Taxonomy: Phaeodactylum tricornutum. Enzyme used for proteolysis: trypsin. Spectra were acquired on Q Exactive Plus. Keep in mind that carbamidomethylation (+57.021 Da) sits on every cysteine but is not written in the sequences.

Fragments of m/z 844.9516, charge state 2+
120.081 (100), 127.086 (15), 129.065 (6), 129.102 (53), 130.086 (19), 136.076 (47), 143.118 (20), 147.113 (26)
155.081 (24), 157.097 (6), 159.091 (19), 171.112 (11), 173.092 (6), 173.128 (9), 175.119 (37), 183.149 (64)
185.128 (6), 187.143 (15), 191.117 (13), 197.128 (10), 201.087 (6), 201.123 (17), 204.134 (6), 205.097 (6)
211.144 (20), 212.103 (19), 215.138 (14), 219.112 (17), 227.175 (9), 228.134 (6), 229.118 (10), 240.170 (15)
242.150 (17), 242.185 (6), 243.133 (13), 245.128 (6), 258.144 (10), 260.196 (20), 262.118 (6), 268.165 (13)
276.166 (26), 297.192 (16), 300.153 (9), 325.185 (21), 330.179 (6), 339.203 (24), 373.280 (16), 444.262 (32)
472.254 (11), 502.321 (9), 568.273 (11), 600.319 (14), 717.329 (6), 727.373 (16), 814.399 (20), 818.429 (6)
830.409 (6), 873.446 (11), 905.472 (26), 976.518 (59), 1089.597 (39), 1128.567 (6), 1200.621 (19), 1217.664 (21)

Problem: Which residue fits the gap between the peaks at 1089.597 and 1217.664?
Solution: Difference 128.067, in line with glutamine (Q) (residue mass 128.059).

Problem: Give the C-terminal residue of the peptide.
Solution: Lysine, written K.

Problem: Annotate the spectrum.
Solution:
- 147.113: y1
- 260.196: y2
- 373.280: y3
- 502.321: y4
- 905.472: y8
- 976.518: y9
- 1089.597: y10
- 1217.664: y11
- 205.097: b2
- 262.118: b3
- 472.254: b5
- 600.319: b6
- 129.102: y1-H2O
- 130.086: y1-NH3
- 242.185: y2-H2O
- 1200.621: y11-NH3
- 444.262: a5
- 212.103: GGP internal
- 268.165: GPI internal
- 325.185: GGPI internal
- 339.203: PIQ internal
- 120.081: imm F

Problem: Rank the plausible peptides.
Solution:
#1 FGGPIQLASNAMEILK, probability 0.90

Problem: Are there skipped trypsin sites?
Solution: No, none.

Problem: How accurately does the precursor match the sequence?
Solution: The deviation from the calculated m/z of 844.9556 is -4.8 ppm.

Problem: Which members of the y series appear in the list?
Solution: y1, y2, y3, y4, y8, y9, y10 and y11.

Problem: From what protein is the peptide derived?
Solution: Zeaxanthin epoxidase (ZEP3, B7FUR7), residues 106 to 121.